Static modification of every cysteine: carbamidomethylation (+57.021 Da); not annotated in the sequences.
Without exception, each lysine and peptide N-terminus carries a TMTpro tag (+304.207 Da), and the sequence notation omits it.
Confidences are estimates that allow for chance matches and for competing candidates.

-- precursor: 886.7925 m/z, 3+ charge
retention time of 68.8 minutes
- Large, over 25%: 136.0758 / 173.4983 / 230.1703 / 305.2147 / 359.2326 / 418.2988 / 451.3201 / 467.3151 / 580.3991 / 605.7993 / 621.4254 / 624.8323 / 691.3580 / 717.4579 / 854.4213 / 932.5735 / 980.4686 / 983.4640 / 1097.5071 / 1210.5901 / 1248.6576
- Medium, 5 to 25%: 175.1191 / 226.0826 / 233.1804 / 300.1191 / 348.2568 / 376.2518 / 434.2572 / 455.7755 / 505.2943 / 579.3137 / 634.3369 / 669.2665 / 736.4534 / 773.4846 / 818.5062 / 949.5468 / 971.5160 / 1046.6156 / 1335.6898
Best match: AEEGYENLLSPSDMTH(+15.99)IK
Confidence in the match: very high
Modified residues: oxidation on H16
Molecular formula: C103[13C]14H186N24[15N]4O39S
Calculated monoisotopic mass: 2657.3504 Da
Error: +2.0 ppm
Bond coverage: 14 of 17
Organism: Rattus norvegicus
Observed mass: 2657.356 Da
Order not fixed by the main ion series: P11-D13, H16-I17
Ions assigned: [(451.3201, "y1"), (717.4579, "y3"), (359.2326, "y3^2+"), (818.5062, "y4"), (949.5468, "y5"), (1248.6576, "y8"), (624.8323, "y8^2+"), (1335.6898, "y9"), (376.2518, "b1"), (505.2943, "b2"), (634.3369, "b3"), (691.3580, "b4"), (854.4213, "b5"), (983.4640, "b6"), (1097.5071, "b7"), (1210.5901, "b8"), (348.2568, "a1"), (300.1191, "int PSD"), (136.0758, "imm(Y)"), (305.2147, "intact tag")]

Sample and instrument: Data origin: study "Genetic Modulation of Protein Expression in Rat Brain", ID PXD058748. The sample under study is from Rattus norvegicus. Conditions of this sample: material: whole brain. Proteins were subjected to digestion with trypsin. Instrument: Orbitrap Fusion; fragmentation: HCD.